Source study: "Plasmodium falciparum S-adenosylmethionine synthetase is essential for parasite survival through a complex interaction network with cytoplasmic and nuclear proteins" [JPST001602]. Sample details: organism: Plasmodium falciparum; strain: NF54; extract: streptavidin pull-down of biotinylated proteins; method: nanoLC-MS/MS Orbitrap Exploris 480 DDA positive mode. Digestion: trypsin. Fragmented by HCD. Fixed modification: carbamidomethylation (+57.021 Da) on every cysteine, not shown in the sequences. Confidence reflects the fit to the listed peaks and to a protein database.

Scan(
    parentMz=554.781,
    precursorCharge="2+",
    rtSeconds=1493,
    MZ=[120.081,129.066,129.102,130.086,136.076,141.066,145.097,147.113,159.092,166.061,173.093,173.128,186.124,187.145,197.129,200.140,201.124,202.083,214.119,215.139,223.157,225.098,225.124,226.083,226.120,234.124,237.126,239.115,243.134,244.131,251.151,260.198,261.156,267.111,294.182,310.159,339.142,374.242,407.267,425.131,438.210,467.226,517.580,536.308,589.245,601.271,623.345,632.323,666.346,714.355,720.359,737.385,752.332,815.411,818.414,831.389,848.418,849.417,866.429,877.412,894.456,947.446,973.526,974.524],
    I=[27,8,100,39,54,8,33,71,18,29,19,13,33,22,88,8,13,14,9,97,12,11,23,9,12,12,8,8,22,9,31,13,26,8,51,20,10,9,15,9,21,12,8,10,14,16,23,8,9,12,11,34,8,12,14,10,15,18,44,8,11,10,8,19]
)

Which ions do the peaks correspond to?
147.113  y(1) +K
294.182  y(2) +F
407.267  y(3) +I
536.308  y(4) +E
623.345  y(5) +S
737.385  y(6) +N
866.429  y(7) +E
243.134  b(2) +EL
129.102  y(1)-H2O
130.086  y(1)-NH3
720.359  y(6)-NH3
848.418  y(7)-H2O
225.124  b(2)-H2O
215.139  a(2)
120.081  imm(F)

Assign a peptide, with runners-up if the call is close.
ELENSEIFK
Confidence: 0.99

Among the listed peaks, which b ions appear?
b2.

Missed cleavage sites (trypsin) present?
Count: 0.

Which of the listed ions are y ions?
y1, y2, y3, y4, y5, y6 and y7.

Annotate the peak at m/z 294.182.
The m/z 294.182 peak is y(2), meaning the last 2 residues (FK), charge 1+.